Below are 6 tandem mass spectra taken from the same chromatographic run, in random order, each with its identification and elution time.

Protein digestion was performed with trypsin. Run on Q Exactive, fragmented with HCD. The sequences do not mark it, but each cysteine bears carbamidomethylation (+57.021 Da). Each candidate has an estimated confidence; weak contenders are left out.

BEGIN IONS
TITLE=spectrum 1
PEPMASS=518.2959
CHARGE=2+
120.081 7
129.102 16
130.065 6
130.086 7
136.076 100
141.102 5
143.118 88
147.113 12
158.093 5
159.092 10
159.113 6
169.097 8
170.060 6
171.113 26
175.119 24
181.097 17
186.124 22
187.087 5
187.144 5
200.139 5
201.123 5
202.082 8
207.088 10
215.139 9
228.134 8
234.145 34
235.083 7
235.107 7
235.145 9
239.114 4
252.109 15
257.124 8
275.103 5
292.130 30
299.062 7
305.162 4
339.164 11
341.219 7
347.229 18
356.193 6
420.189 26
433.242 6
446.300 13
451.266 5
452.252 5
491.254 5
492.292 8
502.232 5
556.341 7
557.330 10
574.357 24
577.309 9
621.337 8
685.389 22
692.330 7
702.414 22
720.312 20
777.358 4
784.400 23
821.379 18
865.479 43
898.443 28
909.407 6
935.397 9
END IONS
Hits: {"AVYQQVISK": 0.99}
What each peak is: y_1-18 (129.102) | y_1-17 (130.086) | imm. Y (136.076) | a_2 (143.118) | y_1 (147.113) | b_2 (171.113) | internal QV-28 (200.139) | internal IS (201.123) | y_4-17(2+) (215.139) | internal QV (228.134) | y_2 (234.145) | internal QQ (257.124) | internal YQ (292.130) | internal QVI (341.219) | y_3 (347.229) | internal QQV (356.193) | internal YQQ (420.189) | y_7(2+) (433.242) | y_4 (446.300) | y_5-18 (556.341) | y_5-17 (557.330) | y_5 (574.357) | y_6-17 (685.389) | y_6 (702.414) | y_7 (865.479)
RT: 47.6 min

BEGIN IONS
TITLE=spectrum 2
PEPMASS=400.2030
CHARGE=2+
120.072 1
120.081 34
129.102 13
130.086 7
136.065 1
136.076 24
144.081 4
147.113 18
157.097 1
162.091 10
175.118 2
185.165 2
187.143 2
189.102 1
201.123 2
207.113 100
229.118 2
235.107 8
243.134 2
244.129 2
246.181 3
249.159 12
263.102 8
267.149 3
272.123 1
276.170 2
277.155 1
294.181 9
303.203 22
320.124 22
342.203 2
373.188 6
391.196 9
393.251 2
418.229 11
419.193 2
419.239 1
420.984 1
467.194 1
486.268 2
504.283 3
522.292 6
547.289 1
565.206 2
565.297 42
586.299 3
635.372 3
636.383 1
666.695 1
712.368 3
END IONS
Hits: {"SFFDGVK": 0.99}
What each peak is: imm. F (120.081) | y_1-18 (129.102) | y_1-17 (130.086) | y_1 (147.113) | internal GV (157.097) | a_2 (207.113) | b_2 (235.107) | y_2 (246.181) | internal FD (263.102) | internal DGV (272.123) | y_3 (303.203) | internal FDG (320.124) | precursor-18(2+) (391.196) | y_4 (418.229) | internal FDGV (419.193) | internal FFDG (467.194) | y_5-18 (547.289) | y_5 (565.297) | y_6 (712.368)
RT: 69.9 min

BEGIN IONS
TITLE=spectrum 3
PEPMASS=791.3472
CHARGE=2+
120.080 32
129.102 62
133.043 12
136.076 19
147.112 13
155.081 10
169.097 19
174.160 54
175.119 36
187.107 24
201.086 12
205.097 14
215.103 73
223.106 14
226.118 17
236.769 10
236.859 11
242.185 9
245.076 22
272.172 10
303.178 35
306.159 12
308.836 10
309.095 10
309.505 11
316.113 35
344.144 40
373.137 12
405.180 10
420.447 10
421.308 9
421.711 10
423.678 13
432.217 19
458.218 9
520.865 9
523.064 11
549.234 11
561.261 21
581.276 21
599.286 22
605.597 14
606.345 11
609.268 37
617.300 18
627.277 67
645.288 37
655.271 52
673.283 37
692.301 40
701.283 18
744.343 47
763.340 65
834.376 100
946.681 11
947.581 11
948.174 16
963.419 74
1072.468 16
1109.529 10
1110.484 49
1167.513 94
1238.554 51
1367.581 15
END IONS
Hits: {"VDEAGFEAAMEEQR": 0.99}
What each peak is: imm. F (120.080) | y_1 (175.119) | a_2 (187.107) | internal EA (201.086) | internal GF (205.097) | b_2 (215.103) | internal DE (245.076) | y_2 (303.178) | internal DEA (316.113) | b_3 (344.144) | internal DEAG (373.137) | y_3 (432.217) | y_4 (561.261) | y_5 (692.301) | y_6 (763.340) | y_7 (834.376) | y_8 (963.419) | y_9 (1110.484) | y_10 (1167.513) | y_11 (1238.554) | y_12 (1367.581)
RT: 75.9 min

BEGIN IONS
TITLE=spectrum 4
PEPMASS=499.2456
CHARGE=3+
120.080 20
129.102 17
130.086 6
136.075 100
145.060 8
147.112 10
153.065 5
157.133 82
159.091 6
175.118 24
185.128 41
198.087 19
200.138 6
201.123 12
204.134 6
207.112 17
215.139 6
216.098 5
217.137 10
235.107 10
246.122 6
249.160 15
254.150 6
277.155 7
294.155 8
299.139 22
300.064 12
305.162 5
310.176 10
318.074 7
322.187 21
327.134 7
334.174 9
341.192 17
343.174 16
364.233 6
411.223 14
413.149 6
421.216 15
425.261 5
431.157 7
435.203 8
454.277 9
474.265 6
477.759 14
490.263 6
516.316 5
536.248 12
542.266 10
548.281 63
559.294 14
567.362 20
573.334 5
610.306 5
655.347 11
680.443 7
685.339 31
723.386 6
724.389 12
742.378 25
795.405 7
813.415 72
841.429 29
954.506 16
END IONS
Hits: {"GSAYYLGVHPEFR": 0.90}
What each peak is: imm. F (120.080) | imm. Y (136.075) | b_2 (145.060) | y_1 (175.118) | b_3-18 (198.087) | b_3 (216.098) | internal GVH (294.155) | y_2-17 (305.162) | y_2 (322.187) | internal YLG (334.174) | y_5(2+) (343.174) | y_7(2+) (421.216) | y_8(2+) (477.759) | y_4 (548.281) | y_9(2+) (559.294) | y_5 (685.339) | y_7 (841.429) | y_8 (954.506)
RT: 79.7 min

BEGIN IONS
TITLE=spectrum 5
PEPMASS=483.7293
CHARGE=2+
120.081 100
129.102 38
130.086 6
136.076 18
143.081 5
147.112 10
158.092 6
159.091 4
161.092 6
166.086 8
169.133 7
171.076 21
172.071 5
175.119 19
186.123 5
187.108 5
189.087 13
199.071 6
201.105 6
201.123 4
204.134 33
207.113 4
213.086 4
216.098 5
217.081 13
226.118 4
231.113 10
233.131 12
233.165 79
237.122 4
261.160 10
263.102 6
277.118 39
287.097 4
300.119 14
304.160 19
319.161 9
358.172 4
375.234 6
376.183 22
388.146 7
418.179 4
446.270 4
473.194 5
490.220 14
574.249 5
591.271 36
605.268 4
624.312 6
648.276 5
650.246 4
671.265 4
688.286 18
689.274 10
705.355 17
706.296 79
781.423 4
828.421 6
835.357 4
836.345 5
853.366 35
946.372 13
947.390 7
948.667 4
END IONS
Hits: {"IFDTNGDGK": 0.99}
What each peak is: imm. F (120.081) | y_1-18 (129.102) | y_1-17 (130.086) | y_1 (147.112) | internal NG (172.071) | y_2-18 (186.123) | y_2-17 (187.108) | internal DT-28 (189.087) | internal DT-18 (199.071) | y_2 (204.134) | internal TN (216.098) | internal DT (217.081) | a_2 (233.165) | b_2 (261.160) | internal FD (263.102) | internal NGD (287.097) | y_3 (319.161) | b_3-18 (358.172) | b_3 (376.183) | internal DTNG (388.146) | y_8-18(2+) (418.179) | y_5-17 (473.194) | y_5 (490.220) | b_5-17 (574.249) | b_5 (591.271) | y_7-18 (688.286) | y_7-17 (689.274) | y_7 (706.296) | y_8-18 (835.357) | y_8-17 (836.345) | y_8 (853.366)
RT: 38.2 min

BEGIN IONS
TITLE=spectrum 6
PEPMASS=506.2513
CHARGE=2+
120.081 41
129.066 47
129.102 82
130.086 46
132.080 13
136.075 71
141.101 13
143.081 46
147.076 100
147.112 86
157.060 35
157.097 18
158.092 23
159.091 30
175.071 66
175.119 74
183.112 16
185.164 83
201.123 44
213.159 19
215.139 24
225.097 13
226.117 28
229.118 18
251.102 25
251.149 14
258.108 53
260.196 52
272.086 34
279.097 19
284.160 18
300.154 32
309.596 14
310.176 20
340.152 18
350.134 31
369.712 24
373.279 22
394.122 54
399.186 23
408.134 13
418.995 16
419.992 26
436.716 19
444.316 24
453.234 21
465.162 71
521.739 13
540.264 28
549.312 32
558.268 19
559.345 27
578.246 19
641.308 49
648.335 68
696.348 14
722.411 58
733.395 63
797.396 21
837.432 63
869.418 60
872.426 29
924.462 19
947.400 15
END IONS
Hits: {"SSDYDAIIK": 0.99}
What each peak is: y_1-18 (129.102) | y_1-17 (130.086) | imm. Y (136.075) | a_2 (147.076) | y_1 (147.112) | b_2-18 (157.060) | b_2 (175.071) | y_2 (260.196) | b_3-18 (272.086) | internal DAI (300.154) | internal YDA (350.134) | y_3 (373.279) | internal DYD (394.122) | y_4 (444.316) | internal DYDA (465.162) | y_5 (559.345) | y_6 (722.411) | y_7 (837.432) | y_8 (924.462)
RT: 57.4 min